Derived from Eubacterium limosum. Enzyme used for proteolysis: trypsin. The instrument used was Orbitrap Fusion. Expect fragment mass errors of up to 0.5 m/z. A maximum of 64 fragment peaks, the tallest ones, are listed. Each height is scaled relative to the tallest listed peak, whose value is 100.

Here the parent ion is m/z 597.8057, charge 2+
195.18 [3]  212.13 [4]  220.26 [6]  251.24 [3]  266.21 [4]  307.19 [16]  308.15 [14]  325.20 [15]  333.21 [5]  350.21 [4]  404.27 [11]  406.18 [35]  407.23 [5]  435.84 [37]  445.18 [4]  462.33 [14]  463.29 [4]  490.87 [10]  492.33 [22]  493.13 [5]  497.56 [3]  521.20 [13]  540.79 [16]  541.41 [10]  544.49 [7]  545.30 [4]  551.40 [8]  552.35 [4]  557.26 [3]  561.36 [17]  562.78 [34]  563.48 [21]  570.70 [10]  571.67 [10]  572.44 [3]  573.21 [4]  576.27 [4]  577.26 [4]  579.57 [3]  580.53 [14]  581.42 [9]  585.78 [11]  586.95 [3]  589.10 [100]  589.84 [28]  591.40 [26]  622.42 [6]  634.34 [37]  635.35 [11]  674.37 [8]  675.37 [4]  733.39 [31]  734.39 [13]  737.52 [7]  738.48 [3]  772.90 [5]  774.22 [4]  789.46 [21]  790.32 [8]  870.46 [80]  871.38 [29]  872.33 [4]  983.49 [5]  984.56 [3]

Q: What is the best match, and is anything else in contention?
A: NPIHVIDC(+57.02)AR - 99%

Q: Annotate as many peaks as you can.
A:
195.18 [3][b2-NH3]  212.13 [4][b2]  220.26 [6][?]  251.24 [3][?]  266.21 [4][?]  307.19 [16][b3-H2O]  308.15 [14][?]  325.20 [15][b3]  333.21 [5][?]  350.21 [4][?]  404.27 [11][?]  406.18 [35][y3]  407.23 [5][y3 13C]  435.84 [37][y7^2+]  445.18 [4][b4-NH3]  462.33 [14][b4]  463.29 [4][b4 13C]  490.87 [10][?]  492.33 [22][y8^2+]  493.13 [5][?]  497.56 [3][?]  521.20 [13][y4]  540.79 [16][y9^2+]  541.41 [10][?]  544.49 [7][?]  545.30 [4][?]  551.40 [8][?]  552.35 [4][?]  557.26 [3][?]  561.36 [17][b5]  562.78 [34][?]  563.48 [21][?]  570.70 [10][?]  571.67 [10][?]  572.44 [3][?]  573.21 [4][?]  576.27 [4][?]  577.26 [4][?]  579.57 [3][?]  580.53 [14][?]  581.42 [9][?]  585.78 [11][?]  586.95 [3][?]  589.10 [100][p-H2O^2+]  589.84 [28][?]  591.40 [26][?]  622.42 [6][?]  634.34 [37][y5]  635.35 [11][y5 13C]  674.37 [8][b6]  675.37 [4][b6 13C]  733.39 [31][y6]  734.39 [13][y6 13C]  737.52 [7][?]  738.48 [3][?]  772.90 [5][?]  774.22 [4][?]  789.46 [21][b7]  790.32 [8][b7 13C]  870.46 [80][y7]  871.38 [29][y7 13C]  872.33 [4][?]  983.49 [5][y8]  984.56 [3][y8 13C]

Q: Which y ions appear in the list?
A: y3, y4, y5, y6, y7, y8 and y9.

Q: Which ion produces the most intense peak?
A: m/z 589.10: p-H2O^2+, the whole peptide after loss of water.

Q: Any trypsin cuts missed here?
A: Missed cleavages: none.

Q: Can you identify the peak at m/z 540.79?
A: The ion observed at m/z 540.79 is y9^2+. It represents the last 9 residues (PIHVIDCAR), charge 2+.